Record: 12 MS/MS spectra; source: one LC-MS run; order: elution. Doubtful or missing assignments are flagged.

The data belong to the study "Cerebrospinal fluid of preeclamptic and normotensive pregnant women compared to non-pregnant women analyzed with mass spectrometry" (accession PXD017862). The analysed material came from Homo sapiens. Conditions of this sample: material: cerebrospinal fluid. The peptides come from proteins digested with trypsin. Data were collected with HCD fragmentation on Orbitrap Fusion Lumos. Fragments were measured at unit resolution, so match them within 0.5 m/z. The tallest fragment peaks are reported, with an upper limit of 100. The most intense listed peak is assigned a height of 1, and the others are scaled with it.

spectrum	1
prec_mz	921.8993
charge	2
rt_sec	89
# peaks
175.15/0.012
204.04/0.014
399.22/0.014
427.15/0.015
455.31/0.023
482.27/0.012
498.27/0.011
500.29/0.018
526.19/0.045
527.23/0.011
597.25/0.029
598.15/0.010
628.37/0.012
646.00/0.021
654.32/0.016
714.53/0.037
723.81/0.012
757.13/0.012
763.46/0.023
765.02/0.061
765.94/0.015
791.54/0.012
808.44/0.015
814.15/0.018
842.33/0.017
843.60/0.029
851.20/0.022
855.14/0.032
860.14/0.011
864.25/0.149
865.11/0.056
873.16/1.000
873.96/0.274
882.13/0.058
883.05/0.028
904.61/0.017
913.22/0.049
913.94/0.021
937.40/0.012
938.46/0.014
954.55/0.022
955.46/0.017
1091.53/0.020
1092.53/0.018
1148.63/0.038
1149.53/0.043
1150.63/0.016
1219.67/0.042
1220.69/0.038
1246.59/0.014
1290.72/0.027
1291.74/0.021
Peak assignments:
  455.31 b4+
  526.19 b5+
  597.25 b6+
  954.55 y8-H3PO4+
  1091.53 y9-H3PO4+
  1148.63 y10-H3PO4+
  1219.67 y11-H3PO4+
  1290.72 y12-H3PO4+
  646.00 y12-H3PO4++
  714.53 y13-H3PO4++
  765.02 y14-H3PO4++
  873.16 precursor-H3PO4++
  527.23 b5+ 13C
  598.15 b6+ 13C
  1220.69 y11-H3PO4+ 13C
  1291.74 y12-H3PO4+ 13C
Interpretation: SETHAAGHS(ph)QEKTHSR
Confidence in the match: probable
Modifications: phosphorylation on S9
Precursor error: +1.9 ppm
Backbone bonds with an ion: 3 of 15
Species: Homo sapiens

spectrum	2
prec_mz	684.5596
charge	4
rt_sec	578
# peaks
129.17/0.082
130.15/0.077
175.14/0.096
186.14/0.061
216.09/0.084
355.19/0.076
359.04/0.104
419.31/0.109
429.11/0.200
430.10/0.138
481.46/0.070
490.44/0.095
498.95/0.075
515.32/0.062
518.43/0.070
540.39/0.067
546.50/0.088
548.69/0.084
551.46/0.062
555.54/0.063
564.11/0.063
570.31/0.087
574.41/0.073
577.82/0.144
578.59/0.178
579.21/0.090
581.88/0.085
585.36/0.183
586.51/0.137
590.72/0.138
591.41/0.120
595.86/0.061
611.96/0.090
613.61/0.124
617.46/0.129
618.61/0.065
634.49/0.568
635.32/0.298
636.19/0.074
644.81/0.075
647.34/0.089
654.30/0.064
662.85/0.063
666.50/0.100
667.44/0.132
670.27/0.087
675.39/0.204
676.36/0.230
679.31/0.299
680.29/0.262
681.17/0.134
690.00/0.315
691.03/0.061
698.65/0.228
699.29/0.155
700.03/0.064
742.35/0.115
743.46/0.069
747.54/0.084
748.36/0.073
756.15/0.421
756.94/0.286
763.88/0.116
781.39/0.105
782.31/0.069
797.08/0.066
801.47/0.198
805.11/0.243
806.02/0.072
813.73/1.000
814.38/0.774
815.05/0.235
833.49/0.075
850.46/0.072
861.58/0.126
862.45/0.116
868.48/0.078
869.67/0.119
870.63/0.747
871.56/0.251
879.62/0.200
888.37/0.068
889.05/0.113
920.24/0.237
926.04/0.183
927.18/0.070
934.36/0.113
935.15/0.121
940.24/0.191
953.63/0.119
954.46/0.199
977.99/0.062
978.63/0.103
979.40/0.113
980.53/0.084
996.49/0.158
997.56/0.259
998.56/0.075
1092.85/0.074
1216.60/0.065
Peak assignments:
  175.14 y1+
  518.43 y4+
  742.35 y6+
  879.62 y7+
  634.49 y11++
  699.29 y12++
  756.15 y13++
  870.63 y15++
  934.36 y16++
  977.99 y17++
  186.14 b2+
  781.39 b7+
  868.48 b8+
  996.49 b9+
  670.27 b12++
  997.56 b18++
  690.00 y12-H2O++
  979.40 b9-NH3+
  813.73 y14++ or b15++
  743.46 y6+ 13C
  782.31 b7+ 13C
Interpretation: GKDSYETSQLDDQ(deam)SAETHSHKQSR
Confidence in the match: probable
Modifications: deamidation on Q13
Precursor error: +1.0 ppm
Backbone bonds with an ion: 11 of 23
Species: Homo sapiens

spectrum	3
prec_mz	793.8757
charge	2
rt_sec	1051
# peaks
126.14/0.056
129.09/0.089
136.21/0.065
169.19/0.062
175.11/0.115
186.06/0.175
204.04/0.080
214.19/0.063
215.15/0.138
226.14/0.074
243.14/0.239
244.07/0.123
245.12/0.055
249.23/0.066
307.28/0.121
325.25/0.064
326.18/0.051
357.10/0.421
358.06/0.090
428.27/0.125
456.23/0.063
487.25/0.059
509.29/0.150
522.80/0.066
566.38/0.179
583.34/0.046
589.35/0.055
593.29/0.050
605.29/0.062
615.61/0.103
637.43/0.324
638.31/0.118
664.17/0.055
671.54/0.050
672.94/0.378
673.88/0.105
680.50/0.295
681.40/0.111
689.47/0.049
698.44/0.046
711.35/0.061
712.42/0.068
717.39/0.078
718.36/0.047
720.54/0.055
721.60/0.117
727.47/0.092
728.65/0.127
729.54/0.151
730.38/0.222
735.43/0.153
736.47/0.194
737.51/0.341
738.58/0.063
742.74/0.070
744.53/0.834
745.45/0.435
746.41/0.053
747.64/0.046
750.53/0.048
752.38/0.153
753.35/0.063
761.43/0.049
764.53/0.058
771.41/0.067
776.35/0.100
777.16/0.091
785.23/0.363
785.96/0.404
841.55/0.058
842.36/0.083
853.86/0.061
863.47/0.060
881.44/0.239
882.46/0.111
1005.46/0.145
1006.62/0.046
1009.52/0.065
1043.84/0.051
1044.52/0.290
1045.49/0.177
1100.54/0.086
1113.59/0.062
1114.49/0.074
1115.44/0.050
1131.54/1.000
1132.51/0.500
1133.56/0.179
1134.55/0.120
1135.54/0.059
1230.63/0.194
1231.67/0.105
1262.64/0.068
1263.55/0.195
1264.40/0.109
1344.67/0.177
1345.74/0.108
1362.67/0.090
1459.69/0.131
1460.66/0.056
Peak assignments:
  175.11 y1+
  509.29 y4+
  637.43 y5+
  752.38 y6+
  881.44 y7+
  1044.52 y8+
  522.80 y8++
  1131.54 y9+
  566.38 y9++
  1230.63 y10+
  1344.67 y11+
  672.94 y11++
  737.51 y12++
  243.14 b2+
  357.10 b3+
  456.23 b4+
  1135.54 b10+
  735.43 y6-NH3+
  863.47 y7-H2O+
  1113.59 y9-H2O+
  1114.49 y9-NH3+
  226.14 b2-NH3+
  689.47 b6-NH3+
  215.15 a2+
  428.27 a4+
  785.23 precursor-H2O++
  136.21 immonium Y
  358.06 b3+ 13C
  638.31 y5+ 13C
  753.35 y6+ 13C
  882.46 y7+ 13C
  1045.49 y8+ 13C
  1115.44 y9-NH3+ 13C
  1132.51 y9+ 13C
  1231.67 y10+ 13C
  1345.74 y11+ 13C
Interpretation: IENVSYQ(deam)DKGNYR
Confidence in the match: secure
Modifications: deamidation on Q7
Precursor error: -0.3 ppm
Backbone bonds with an ion: 11 of 12
Species: Homo sapiens

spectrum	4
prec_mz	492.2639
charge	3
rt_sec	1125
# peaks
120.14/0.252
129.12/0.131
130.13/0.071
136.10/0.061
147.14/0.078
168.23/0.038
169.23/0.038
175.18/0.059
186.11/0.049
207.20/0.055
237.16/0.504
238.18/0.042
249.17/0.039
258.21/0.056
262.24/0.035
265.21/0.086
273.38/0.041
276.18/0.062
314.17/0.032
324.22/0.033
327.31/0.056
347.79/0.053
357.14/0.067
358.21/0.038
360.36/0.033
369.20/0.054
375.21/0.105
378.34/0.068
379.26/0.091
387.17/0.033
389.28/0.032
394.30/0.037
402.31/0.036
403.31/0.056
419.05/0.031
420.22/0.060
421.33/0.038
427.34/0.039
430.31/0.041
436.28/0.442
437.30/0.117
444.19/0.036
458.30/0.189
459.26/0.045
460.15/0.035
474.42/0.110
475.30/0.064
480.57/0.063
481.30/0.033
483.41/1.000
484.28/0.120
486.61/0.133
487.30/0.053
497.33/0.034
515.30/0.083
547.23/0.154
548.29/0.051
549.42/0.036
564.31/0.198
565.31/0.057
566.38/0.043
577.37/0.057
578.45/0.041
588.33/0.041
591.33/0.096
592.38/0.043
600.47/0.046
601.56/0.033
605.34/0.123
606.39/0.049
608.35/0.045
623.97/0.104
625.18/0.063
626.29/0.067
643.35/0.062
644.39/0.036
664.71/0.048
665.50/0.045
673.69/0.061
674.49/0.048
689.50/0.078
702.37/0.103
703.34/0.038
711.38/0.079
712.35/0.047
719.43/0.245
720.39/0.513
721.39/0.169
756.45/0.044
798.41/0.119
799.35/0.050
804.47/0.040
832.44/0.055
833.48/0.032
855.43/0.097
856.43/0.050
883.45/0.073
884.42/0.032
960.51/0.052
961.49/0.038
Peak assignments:
  147.14 y1+
  378.34 y3+
  515.30 y4+
  643.35 y5+
  756.45 y6+
  327.31 b3+
  458.30 b4+
  605.34 b5+
  719.43 b6+
  832.44 b7+
  960.51 b8+
  702.37 b6-NH3+
  129.12 a1+ or y1-H2O+
  486.61 precursor-H2O+++
  120.14 immonium F
  459.26 b4+ 13C
  606.39 b5+ 13C
  703.34 b6-NH3+ 13C
  833.48 b7+ 13C
  961.49 b8+ 13C
Interpretation: RLGMFNIQHCKK
Confidence in the match: secure
Modifications: none
Precursor error: +0.1 ppm
Backbone bonds with an ion: 8 of 11
Species: Homo sapiens

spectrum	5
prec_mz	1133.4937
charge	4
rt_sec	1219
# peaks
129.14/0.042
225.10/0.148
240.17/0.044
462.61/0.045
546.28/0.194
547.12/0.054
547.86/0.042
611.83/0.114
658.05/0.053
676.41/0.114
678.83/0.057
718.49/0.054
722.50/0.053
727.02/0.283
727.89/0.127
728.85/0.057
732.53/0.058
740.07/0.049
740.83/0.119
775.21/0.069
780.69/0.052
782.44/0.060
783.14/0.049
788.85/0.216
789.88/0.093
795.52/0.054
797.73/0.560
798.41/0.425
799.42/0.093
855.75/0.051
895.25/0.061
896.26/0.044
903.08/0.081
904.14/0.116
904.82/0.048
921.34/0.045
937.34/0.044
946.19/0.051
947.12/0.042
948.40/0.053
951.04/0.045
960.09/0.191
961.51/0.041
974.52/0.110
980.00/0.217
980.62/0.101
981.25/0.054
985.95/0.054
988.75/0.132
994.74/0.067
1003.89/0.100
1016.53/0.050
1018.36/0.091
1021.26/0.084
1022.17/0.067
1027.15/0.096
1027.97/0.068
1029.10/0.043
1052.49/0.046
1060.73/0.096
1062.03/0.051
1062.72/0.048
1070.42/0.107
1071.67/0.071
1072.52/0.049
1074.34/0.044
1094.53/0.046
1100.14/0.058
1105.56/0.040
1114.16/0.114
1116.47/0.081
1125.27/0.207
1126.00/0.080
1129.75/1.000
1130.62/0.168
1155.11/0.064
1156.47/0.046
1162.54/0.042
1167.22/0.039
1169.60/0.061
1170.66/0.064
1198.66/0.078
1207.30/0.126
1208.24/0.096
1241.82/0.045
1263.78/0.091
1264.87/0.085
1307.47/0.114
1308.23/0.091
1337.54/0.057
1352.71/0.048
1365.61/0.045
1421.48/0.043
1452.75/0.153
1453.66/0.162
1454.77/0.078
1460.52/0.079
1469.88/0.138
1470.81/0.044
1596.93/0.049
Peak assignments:
  546.28 y4+
  1070.42 y9+
  1169.60 y10+
  1452.75 y13+
  727.02 y13++
  1263.78 y22++
  1307.47 y23++
  980.00 y26+++
  1018.36 y27+++
  225.10 b2+
  1094.53 b10+
  547.86 b10++
  611.83 b11++
  676.41 b12++
  740.83 b13++
  797.73 b14++
  960.09 b17++
  1027.15 b27+++
  1207.30 b33+++
  1052.49 y9-H2O+
  1337.54 y12-H2O+
  1060.73 b19++ or y28+++
  547.12 y4+ 13C
Interpretation: HSQ(deam)GLRDQGNQEQDPNISNGEEEEEKEPGEVGTHNDNQER
Confidence in the match: uncertain
Could also be: HSQGLRDQ(deam)GNQEQDPNISNGEEEEEKEPGEVGTHNDNQER (outside chance); HSQGLRDQGN(deam)QEQDPNISNGEEEEEKEPGEVGTHNDNQER (outside chance)
Same sequence; the site is what is uncertain.
Species: Homo sapiens

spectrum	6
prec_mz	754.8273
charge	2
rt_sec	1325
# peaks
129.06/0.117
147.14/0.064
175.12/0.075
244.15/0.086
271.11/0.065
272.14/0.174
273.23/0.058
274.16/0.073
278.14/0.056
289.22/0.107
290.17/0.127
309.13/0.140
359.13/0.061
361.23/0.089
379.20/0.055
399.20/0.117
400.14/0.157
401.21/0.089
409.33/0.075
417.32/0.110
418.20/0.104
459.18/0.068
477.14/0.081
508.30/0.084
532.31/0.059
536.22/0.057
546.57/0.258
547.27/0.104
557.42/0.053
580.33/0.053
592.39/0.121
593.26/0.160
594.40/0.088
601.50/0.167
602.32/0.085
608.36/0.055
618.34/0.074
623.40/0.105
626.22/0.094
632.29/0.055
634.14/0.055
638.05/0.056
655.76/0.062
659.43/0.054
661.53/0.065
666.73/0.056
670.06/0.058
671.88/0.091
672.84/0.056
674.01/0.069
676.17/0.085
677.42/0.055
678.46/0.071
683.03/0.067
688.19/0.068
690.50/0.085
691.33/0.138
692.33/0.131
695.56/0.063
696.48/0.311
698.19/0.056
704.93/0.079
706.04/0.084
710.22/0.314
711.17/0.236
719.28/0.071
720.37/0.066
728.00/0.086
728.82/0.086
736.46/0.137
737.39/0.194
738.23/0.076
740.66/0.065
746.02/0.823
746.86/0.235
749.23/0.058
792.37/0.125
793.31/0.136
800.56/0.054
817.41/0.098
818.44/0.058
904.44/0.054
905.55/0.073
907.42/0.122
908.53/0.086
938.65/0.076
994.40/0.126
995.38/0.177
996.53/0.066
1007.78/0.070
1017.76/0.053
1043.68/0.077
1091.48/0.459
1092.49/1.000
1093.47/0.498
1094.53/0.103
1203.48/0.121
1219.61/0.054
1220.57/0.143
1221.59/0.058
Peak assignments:
  175.12 y1+
  274.16 y2+
  361.23 y3+
  592.39 y5+
  691.33 y6+
  792.37 y7+
  907.42 y8+
  994.40 y9+
  1091.48 y10+
  1220.57 y11+
  1203.48 y11-NH3+
  271.11 b2-H2O+
  272.14 b2-NH3+
  400.14 b3-H2O+
  746.02 precursor-H2O++
  908.53 y8+ 13C
  1221.59 y11+ 13C
Interpretation: QC(cam)Q(deam)PSDTVC(cam)ASVR
Confidence in the match: uncertain
Could also be: Q(deam)C(cam)QPSDTVC(cam)ASVR (outside chance)
Same sequence; the site is what is uncertain.
Species: Homo sapiens

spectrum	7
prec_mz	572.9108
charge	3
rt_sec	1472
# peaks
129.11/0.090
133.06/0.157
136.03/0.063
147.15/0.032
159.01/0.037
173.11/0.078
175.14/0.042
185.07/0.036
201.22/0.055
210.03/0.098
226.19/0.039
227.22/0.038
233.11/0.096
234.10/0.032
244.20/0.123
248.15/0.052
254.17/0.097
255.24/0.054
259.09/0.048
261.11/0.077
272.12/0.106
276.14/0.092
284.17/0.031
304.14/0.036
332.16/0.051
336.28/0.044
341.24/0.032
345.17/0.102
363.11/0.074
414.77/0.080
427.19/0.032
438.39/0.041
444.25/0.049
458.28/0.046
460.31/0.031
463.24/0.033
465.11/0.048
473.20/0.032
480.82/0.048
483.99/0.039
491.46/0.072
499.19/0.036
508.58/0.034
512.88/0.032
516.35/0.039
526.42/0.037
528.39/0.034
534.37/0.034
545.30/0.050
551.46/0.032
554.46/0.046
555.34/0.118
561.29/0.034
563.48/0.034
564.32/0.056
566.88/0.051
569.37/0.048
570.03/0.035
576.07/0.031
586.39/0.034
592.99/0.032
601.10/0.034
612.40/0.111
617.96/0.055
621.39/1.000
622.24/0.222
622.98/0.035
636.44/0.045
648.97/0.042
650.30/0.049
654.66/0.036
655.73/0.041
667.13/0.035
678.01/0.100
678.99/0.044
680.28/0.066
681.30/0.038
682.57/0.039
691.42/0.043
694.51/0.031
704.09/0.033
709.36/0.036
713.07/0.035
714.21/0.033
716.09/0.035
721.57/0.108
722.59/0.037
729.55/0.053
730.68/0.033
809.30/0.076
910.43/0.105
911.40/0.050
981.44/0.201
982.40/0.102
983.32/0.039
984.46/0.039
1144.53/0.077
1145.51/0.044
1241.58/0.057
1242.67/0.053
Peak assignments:
  465.11 y3+
  233.11 y3++
  680.28 y5+
  809.30 y6+
  910.43 y7+
  981.44 y8+
  1144.53 y9+
  1241.58 y10+
  621.39 y10++
  678.01 y11++
  721.57 y12++
  276.14 b2+
  363.11 b3+
  612.40 y10-H2O++
  345.17 b3-H2O+
  555.34 b5-H2O+
  136.03 immonium Y
  681.30 y5+ 13C
  911.40 y7+ 13C
  982.40 y8+ 13C
  1145.51 y9+ 13C
  1242.67 y10+ 13C
Interpretation: DC(cam)SLPYATESKEC(cam)R(cit)
Confidence in the match: uncertain

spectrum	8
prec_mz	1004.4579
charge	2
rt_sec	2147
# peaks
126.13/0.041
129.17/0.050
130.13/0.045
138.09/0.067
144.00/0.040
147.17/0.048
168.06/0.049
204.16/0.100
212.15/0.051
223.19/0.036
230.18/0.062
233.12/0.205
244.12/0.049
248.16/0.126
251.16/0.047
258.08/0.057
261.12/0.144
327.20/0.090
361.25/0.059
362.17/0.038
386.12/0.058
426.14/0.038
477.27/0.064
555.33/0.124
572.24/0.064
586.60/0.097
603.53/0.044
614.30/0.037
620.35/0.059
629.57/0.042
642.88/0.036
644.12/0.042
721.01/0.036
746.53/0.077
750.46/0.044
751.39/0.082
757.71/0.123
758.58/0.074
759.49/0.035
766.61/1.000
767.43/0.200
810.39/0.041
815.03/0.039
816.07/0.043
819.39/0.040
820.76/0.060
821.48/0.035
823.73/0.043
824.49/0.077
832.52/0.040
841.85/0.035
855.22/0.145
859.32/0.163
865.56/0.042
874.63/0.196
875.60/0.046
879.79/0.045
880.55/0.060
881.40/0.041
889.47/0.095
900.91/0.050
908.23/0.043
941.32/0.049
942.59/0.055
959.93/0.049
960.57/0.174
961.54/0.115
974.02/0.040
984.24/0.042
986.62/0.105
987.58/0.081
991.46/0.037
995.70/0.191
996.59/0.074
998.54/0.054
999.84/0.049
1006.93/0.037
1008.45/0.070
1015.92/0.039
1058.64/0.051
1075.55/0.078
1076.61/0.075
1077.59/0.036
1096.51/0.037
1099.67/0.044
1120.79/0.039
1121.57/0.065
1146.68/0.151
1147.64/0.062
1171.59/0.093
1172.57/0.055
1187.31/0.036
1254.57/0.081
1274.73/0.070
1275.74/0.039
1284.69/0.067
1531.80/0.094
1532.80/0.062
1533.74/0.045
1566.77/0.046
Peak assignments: no ion series assigned
Interpretation: unassigned

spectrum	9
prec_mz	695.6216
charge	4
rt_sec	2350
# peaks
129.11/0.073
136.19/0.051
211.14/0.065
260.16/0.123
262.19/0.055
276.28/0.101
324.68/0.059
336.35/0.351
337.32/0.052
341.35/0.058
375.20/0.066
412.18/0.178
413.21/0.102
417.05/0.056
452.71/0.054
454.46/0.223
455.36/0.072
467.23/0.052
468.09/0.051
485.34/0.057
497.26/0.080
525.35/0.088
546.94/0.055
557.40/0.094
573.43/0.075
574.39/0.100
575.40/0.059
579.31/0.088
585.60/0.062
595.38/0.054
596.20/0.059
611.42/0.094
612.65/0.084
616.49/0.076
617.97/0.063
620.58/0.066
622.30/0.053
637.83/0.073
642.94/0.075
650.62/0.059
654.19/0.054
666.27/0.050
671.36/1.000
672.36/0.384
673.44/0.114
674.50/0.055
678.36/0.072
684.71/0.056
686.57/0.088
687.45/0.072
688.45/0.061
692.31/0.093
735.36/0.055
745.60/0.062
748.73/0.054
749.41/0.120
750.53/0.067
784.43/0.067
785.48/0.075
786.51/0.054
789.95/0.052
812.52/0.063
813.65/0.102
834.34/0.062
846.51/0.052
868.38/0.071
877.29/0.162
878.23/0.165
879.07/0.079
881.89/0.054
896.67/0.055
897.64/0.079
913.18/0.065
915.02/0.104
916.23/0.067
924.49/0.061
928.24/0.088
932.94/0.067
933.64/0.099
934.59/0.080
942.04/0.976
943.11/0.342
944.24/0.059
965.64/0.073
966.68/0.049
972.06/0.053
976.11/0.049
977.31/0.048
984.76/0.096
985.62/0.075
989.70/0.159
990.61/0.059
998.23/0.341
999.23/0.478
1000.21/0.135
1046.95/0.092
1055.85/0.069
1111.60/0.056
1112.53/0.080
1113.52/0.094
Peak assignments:
  260.16 y2+
  375.20 y3+
  574.39 y5+
  671.36 y6+
  336.35 y6++
  784.43 y7+
  915.02 y15++
  965.64 y16++
  341.35 b3+
  276.28 b5++
  749.41 b7+
  1111.60 b10+
  877.29 b15++
  942.04 b16++
  998.23 b17++
  129.11 y1-H2O+
  989.70 b17-H2O++
  672.36 y6+ 13C
  750.53 b7+ 13C
Interpretation: ALRLPPTTTC(cam)QQ(deam)QKEELLPAQDIK
Confidence in the match: outside chance
Could also be: ALRLPPTTTC(cam)Q(deam)QQKEELLPAQDIK (outside chance); ALRLPPTTTC(cam)QQQ(deam)KEELLPAQDIK (outside chance)
Same sequence; the site is what is uncertain.
Species: Homo sapiens

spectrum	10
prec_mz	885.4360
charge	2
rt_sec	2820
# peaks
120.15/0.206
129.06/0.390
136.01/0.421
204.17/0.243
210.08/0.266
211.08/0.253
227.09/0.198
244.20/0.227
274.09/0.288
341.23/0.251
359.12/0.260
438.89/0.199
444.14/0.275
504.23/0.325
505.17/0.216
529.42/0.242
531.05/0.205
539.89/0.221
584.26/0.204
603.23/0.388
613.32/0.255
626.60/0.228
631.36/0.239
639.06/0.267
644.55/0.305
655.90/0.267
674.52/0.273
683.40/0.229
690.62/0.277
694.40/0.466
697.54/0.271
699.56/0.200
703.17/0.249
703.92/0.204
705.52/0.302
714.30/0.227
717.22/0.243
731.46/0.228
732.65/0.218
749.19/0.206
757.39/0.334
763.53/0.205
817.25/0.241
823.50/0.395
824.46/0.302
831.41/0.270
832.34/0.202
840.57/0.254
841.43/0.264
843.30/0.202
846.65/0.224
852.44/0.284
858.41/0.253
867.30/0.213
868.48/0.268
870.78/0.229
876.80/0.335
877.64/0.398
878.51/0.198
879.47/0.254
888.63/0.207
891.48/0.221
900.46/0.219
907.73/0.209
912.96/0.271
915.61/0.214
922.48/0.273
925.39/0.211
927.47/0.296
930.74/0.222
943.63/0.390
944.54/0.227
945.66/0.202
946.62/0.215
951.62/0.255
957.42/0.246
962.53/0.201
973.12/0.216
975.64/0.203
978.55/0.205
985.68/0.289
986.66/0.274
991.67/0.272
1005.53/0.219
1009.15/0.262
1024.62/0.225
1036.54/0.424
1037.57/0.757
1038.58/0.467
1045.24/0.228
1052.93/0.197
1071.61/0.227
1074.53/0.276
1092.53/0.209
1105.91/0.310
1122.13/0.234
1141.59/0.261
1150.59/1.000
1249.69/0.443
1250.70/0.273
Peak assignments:
  694.40 y6+
  823.50 y7+
  922.48 y8+
  1037.57 y9+
  1150.59 y10+
  1249.69 y11+
  341.23 b3-NH3+
  504.23 b4-NH3+
  603.23 b5-NH3+
  831.41 b7-NH3+
  876.80 precursor-H2O++
  136.01 immonium Y
  1038.58 y9+ 13C
  1250.70 y11+ 13C
Interpretation: QTQYVLDVQ(deam)YSPTAR
Confidence in the match: secure
Modifications: deamidation on Q9
Precursor error: -3.2 ppm
Backbone bonds with an ion: 6 of 14
Species: Homo sapiens

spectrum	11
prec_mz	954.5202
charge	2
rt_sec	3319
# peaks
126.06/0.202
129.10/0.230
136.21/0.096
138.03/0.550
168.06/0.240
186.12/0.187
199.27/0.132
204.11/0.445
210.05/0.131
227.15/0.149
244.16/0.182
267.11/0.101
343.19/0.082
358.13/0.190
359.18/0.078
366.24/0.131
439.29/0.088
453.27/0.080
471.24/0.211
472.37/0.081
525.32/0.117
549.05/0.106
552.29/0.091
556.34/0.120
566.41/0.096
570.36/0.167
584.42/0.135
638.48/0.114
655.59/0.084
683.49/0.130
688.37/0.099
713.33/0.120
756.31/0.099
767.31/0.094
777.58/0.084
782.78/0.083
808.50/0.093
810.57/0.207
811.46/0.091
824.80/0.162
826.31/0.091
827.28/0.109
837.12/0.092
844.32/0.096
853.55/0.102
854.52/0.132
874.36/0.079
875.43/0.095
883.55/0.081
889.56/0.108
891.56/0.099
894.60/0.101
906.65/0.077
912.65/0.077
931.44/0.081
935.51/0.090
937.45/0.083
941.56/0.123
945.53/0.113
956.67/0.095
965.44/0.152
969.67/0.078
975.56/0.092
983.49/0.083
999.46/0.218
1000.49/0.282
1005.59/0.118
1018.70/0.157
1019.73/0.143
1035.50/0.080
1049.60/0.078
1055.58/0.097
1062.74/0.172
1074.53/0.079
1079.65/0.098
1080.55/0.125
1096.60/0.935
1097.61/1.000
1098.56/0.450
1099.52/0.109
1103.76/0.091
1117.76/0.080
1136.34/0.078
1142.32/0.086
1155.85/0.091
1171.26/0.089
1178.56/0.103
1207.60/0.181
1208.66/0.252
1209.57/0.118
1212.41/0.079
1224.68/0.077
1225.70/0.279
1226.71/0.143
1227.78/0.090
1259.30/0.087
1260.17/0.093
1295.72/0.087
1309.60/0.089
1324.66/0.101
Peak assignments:
  244.16 y2+
  1000.49 y9+
  1097.61 y10+
  1225.70 y11+
  1324.66 y12+
  227.15 b2+
  471.24 b4+
  584.42 b5+
  683.49 b6+
  811.46 b7+
  1005.59 b9+
  129.10 y1-H2O+
  983.49 y9-NH3+
  1080.55 y10-NH3+
  1207.60 y11-H2O+
  453.27 b4-H2O+
  566.41 b5-H2O+
  199.27 a2+
  556.34 a5+
  945.53 precursor-H2O++
  472.37 b4+ 13C
  1098.56 y10+ 13C
  1226.71 y11+ 13C
Interpretation: LLEDLVQPPTITQ(deam)QSPK
Confidence in the match: uncertain
Could also be: LLEDLVQPPTITQQ(deam)SPK (outside chance)
Same sequence; the site is what is uncertain.

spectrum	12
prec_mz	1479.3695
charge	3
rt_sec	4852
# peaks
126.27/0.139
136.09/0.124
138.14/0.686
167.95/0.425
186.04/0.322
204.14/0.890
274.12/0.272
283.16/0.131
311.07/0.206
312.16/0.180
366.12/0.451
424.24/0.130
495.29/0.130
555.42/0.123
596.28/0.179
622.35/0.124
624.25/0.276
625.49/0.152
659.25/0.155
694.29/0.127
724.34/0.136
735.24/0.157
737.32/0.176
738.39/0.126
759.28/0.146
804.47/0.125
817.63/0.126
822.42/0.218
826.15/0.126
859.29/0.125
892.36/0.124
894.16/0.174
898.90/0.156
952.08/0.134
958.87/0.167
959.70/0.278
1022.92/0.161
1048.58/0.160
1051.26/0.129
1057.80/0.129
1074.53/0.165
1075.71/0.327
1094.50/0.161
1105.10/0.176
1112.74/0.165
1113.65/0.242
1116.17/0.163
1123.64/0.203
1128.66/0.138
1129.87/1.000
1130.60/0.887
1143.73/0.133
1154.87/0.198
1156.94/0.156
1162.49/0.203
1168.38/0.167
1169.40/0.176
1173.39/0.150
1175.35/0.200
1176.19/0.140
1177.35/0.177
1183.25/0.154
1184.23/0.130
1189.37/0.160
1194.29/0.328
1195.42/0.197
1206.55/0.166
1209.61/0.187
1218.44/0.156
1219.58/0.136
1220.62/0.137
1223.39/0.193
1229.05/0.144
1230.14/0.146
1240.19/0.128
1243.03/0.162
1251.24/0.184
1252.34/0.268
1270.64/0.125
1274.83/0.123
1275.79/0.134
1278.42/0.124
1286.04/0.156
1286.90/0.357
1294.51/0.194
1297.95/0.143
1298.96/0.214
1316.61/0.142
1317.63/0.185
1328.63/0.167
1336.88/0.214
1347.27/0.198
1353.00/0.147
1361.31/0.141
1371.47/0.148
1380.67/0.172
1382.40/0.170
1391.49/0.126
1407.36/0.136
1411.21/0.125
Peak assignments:
  1074.53 y8+
  1317.63 y10+
  1129.87 y19++
  1194.29 y20++
  1286.04 y22++
  311.07 b2+
  424.24 b3+
  495.29 b4+
  624.25 b5+
  737.32 b6+
  1316.61 b23++
  1048.58 b9-H2O+
  283.16 a2+
  136.09 immonium Y
Interpretation: YFLAELLSEPNQTENDALEPEDLSQAAEQDEMRLELQR as its M+1 isotope
Confidence in the match: probable
Modifications: none
Backbone bonds with an ion: 11 of 37
Species: Homo sapiens